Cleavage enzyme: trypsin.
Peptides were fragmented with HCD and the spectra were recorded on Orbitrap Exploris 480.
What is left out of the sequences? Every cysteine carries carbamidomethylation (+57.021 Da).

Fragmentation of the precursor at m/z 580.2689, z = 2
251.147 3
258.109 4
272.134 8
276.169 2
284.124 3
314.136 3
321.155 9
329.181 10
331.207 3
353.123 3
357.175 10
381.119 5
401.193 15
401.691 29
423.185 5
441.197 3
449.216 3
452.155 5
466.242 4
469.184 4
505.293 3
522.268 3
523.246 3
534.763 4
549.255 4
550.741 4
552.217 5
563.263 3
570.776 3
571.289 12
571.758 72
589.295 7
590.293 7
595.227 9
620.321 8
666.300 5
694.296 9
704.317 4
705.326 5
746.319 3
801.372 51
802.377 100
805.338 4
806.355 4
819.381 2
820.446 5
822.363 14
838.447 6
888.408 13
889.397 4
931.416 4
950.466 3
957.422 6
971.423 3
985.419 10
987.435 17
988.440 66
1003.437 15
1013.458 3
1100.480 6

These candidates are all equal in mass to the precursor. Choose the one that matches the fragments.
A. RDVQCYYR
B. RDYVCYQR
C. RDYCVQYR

Option C, RDYCVQYR.

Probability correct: 99%
Marked peaks: 272.134 b2, 321.155 y2-NH3, 449.216 y3-NH3, 466.242 y3, 571.758 precursor-NH3++, 595.227 b4, 666.300 a5, 694.296 b5, 805.338 b6-NH3, 822.363 b6, 888.408 y6, 957.422 a7, 985.419 b7, 1003.437 y7